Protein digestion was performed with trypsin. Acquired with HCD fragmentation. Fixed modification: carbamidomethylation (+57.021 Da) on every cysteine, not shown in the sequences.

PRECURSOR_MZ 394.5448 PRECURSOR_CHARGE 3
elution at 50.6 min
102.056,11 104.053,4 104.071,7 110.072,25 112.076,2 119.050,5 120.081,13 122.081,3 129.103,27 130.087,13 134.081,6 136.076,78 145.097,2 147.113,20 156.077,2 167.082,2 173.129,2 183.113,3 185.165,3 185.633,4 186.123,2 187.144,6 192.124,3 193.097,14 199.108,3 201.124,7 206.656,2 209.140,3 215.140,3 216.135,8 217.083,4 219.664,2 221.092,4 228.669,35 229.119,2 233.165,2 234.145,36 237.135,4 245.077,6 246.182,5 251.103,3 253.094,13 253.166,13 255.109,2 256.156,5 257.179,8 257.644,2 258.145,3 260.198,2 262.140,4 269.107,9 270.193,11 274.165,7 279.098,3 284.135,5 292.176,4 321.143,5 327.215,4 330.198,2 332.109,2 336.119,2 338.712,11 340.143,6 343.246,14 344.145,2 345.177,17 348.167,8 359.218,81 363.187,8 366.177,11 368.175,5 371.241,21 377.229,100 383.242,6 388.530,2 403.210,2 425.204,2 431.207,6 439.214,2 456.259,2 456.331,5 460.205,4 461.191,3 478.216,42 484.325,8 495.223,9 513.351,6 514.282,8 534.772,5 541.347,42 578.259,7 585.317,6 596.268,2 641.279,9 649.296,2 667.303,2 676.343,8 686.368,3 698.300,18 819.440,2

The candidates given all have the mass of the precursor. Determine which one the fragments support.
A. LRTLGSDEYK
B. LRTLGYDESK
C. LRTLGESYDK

B
b and y ions that find a matching peak: 11 for A, 14 for B and 12 for C.

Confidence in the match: 99%
Assignments:
102.056: Imm-E
129.103: y1-H2O
130.087: y1-NH3
136.076: Imm-Y
147.113: y1
186.123: b3^2+
216.135: y2-H2O
234.145: y2
253.166: b2-NH3
270.193: b2
321.143: y5^2+
332.109: internal DES
336.119: internal GYD
343.246: a3
345.177: y3-H2O
363.187: y3
371.241: b3
456.331: a4
460.205: y4-H2O
461.191: y4-NH3
478.216: y4
484.325: b4
513.351: a5
534.772: y9^2+
541.347: b5
641.279: y5
698.300: y6
819.440: b7